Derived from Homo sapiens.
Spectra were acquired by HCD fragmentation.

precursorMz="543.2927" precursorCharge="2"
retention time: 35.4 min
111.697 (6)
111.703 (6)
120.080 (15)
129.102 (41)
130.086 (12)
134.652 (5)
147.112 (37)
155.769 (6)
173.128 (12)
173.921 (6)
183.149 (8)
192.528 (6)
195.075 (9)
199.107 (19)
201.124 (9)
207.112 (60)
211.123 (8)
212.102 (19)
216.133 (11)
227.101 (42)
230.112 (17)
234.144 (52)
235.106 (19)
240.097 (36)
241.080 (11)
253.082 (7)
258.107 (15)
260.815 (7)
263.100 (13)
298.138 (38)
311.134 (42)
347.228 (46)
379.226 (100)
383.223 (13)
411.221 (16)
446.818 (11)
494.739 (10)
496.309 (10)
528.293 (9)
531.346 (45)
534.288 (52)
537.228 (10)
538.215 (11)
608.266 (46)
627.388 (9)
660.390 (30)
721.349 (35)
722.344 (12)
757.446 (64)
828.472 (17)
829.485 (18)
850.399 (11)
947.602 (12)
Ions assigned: [(147.112, "y1"), (234.144, "y2"), (347.228, "y3"), (531.346, "y5"), (660.390, "y6"), (757.446, "y7"), (379.226, "y7^2+"), (828.472, "y8"), (258.107, "b2"), (129.102, "y1-18"), (130.086, "y1-17"), (216.133, "y2-18"), (240.097, "b2-18"), (241.080, "b2-17"), (311.134, "b3-18"), (537.228, "b5-18"), (538.215, "b5-17"), (608.266, "b6-18"), (721.349, "b7-18"), (230.112, "a2"), (534.288, "precursor-18^2+"), (173.128, "int LS-28"), (199.107, "int PE-28"), (201.124, "int LS"), (227.101, "int PE"), (298.138, "int EAP"), (411.221, "int PEAI")]
Possible sequences: {"QEAPEAILSK": "99%"}
Modifications: none | Formula: C47H80N12O17 | Calculated monoisotopic mass: 1084.5764 Da | Precursor mass error: -5.1 ppm | Explained intensity: 73% | Bond coverage: 7 of 9 | Source protein: Prolactin (PRL, P01236) | Residues: 134-143 | Neutral mass: 1084.571 Da